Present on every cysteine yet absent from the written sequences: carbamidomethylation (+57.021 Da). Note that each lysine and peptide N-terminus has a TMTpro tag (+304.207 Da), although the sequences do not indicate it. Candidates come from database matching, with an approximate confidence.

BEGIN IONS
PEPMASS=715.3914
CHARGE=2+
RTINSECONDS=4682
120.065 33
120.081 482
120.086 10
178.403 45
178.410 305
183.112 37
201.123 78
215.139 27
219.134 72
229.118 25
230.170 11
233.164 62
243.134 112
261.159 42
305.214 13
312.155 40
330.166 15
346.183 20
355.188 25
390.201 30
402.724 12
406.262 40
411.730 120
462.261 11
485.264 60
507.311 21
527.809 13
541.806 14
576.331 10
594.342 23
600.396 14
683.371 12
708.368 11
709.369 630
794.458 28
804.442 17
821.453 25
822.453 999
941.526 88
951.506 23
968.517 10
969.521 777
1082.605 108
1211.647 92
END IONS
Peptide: TTSDLFLEVT (confident)
Molecular formula: C58[13C]7H105N11[15N]2O22
Calculated mass: 1428.7673 Da
Share of listed intensity explained: 83%
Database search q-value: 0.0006
Organism: Homo sapiens
Residues the ladder does not order: none
What each peak is: y1+ +T at 120.065 | y2+ +V at 219.134 | b1+ +T at 406.262 | b2+ +T at 507.311 | b3+ +S at 594.342 | b4+ +D at 709.369 | b5+ +L at 822.453 | b6+ +F at 969.521 | b7+ +L at 1082.605 | b8+ +E at 1211.647 | y2-H2O+ at 201.123 | y3-H2O+ at 330.166 | b3-H2O+ at 576.331 | b5-H2O+ at 804.442 | b6-H2O+ at 951.506 | a5+ at 794.458 | a6+ at 941.526 | int(LE-CO) at 215.139 | int(DL) at 229.118 | int(LF-CO) at 233.164 | int(LE) at 243.134 | int(LF) at 261.159 | int(FLE) at 390.201 | Imm-F at 120.081 | tag ion at 305.214

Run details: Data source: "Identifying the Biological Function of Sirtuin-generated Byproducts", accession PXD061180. Sample from Homo sapiens. Experimental condition: strain: HCT116; material: cell lysate; extract: soluble fraction after 48-58 °C heat gradient; multiplexed treatments: water control, O-acetyl-ADP-ribose, ADP-ribose, nicotinamide, NAD, AMP (1 mM each). The proteins underwent trypsin digestion. MS2 spectra: HCD, acquired on Orbitrap Fusion Lumos.